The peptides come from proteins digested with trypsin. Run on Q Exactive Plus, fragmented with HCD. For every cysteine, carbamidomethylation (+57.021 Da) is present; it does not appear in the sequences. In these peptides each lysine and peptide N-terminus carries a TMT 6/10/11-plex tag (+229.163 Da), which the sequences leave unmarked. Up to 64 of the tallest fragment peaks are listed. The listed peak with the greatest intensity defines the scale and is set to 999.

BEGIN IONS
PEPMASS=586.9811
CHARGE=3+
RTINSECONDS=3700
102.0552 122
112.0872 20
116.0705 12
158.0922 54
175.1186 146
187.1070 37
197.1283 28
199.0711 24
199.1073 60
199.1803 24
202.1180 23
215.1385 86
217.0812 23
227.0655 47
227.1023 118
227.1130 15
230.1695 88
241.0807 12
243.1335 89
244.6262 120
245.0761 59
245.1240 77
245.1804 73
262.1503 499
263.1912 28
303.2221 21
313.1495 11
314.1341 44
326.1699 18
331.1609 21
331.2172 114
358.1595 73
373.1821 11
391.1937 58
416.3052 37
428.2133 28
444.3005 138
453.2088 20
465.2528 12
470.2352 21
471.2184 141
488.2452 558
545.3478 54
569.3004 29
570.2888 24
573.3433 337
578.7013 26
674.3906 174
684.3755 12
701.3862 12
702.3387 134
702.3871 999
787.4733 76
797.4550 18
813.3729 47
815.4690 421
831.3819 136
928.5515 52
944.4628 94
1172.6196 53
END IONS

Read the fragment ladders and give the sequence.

Precursor record: m/z 586.9811 | charge 3+ | neutral mass 1757.921 Da.

y ions: C-terminus first, starting mass water plus a proton (19.018):
y1 175.1186: +156.1008 = R
y2 262.1503: +87.0317 = S
y3 391.1937: +129.0434 = E
y4 488.2452: +97.0515 = P
y6 702.3387: +214.0935 = possibly D + V (order not shown)
y7 831.3819: +129.0432 = E
y8 944.4628: +113.0809 = L/I
From: last y ion; to: whole peptide (MH+); difference: 814.47 = a gap, left open

b ladder, starting at 1.007 for a proton, read from the N-terminus:
b1 331.2172: +330.2099 = T with the terminal +229.16
b2 444.3005: +113.0833 = L/I
b3 573.3433: +129.0428 = E
b4 702.3871: +129.0438 = E
b5 815.4690: +113.0819 = L/I
b6 928.5515: +113.0825 = L/I
b8 1172.6196: +244.0681 = possibly D + E (order not shown)

b 1172.6196 plus y 702.3387 differs from the neutral mass plus two protons by 115.02 = D
b 1172.6196 plus y 488.2452 differs from the neutral mass plus two protons by 99.07 = V

Spectrum assigned to TLEEILEDVPESR (calc. 1757.925 Da). Telling L from I takes more than these masses.

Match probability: 99%
Annotated peaks: 102.0552: Imm-E, 112.0872: Imm-R-NH3, 158.0922: y1-NH3, 175.1186: y1, 197.1283: int(VP), 199.0711: int(ES-H2O), 199.1073: int(PE-CO), 215.1385: int(LE-CO), 217.0812: int(ES), 227.0655: int(ED-H2O), 227.1023: int(PE), 230.1695: whole tag, 243.1335: int(LE), 244.6262: y4²⁺, 245.0761: int(ED), 245.1240: y2-NH3, 262.1503: y2, 303.2221: a1, 314.1341: int(PES), 326.1699: int(VPE), 331.2172: b1, 358.1595: int(LED), 373.1821: y3-H2O, 391.1937: y3, 416.3052: a2, 444.3005: b2, 470.2352: y4-H2O, 471.2184: y4-NH3, 488.2452: y4, 545.3478: a3, 569.3004: y5-H2O, 570.2888: y5-NH3, 573.3433: b3, 674.3906: a4, 684.3755: b4-H2O, 702.3387: y6, 702.3871: b4, 787.4733: a5, 797.4550: b5-H2O, 813.3729: y7-H2O, 815.4690: b5, 831.3819: y7, 928.5515: b6, 944.4628: y8, 1172.6196: b8